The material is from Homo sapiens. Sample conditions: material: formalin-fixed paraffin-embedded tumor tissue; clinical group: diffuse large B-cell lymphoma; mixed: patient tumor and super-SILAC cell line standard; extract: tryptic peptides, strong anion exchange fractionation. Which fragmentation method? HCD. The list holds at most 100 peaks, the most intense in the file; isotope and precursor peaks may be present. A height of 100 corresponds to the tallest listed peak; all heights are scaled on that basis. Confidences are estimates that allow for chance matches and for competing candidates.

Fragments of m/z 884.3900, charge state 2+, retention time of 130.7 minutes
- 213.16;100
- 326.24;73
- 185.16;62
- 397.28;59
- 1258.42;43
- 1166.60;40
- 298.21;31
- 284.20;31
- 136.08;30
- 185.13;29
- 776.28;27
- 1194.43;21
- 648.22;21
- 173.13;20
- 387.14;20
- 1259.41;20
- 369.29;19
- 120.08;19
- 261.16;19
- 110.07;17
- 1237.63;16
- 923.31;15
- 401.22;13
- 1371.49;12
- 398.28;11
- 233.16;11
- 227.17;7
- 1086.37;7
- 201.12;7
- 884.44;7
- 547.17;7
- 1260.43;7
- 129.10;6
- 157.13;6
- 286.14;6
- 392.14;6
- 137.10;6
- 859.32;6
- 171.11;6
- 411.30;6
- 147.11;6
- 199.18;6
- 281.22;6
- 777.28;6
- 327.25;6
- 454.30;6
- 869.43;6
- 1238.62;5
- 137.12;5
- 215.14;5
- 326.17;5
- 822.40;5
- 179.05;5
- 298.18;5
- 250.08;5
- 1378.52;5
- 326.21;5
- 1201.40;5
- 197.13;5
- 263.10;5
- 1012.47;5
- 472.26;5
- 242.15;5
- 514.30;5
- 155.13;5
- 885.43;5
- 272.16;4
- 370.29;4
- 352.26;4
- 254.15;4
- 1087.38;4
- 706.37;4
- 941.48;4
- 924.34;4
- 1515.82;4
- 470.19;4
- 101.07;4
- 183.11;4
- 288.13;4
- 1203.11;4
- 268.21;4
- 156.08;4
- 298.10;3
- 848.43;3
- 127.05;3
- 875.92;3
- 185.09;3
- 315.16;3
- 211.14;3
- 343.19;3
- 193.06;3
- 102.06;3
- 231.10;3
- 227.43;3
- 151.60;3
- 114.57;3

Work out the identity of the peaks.
179.05 = y1 +C[Carbamidomethyl], 250.08 = y2 +A, 387.14 = y3 +H, 547.17 = y4 +C[Carbamidomethyl], 648.22 = y5 +T, 776.28 = y7 +GA, 923.31 = y8 +M[Oxidation], 1086.37 = y9 +Y, 1201.40 = y10 +D, 1258.42 = y11 +G, 1371.49 = y12 +L, 213.16 = b2 +VI, 326.24 = b3 +L, 397.28 = b4 +A, 859.32 = y8-CH4SO, 1194.43 = y11-CH4SO, 185.16 = a2, 369.29 = a4, 157.13 = internal LA-CO, 171.11 = internal LG, 185.13 = internal LA, 199.18 = internal IL-CO, 227.17 = internal IL, 286.14 = internal LGD, 298.10 = internal C[Carbamidomethyl]H, 298.21 = internal ILA, 411.30 = internal ILAL, 110.07 = H immonium, 136.08 = Y immonium, 327.25 = b3 iso1, 370.29 = a4 iso1, 398.28 = b4 iso1, 777.28 = y7 iso1, 1087.38 = y9 iso1, 1259.41 = y11 iso1, 1260.43 = y11 iso2

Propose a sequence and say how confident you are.
VILALGDYM[Oxidation]GATC[Carbamidomethyl]HAC[Carbamidomethyl]
ID confidence: 90%

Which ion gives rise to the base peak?
The peak at m/z 213.16 is b2: the first 2 residues (VI), charge 1+.

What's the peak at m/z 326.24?
At m/z 326.24 the ion is b3, which denotes the first 3 residues (VIL), charge 1+.

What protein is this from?
Eukaryotic initiation factor 4A-II (EIF4A2, Q14240), residues 120 to 135.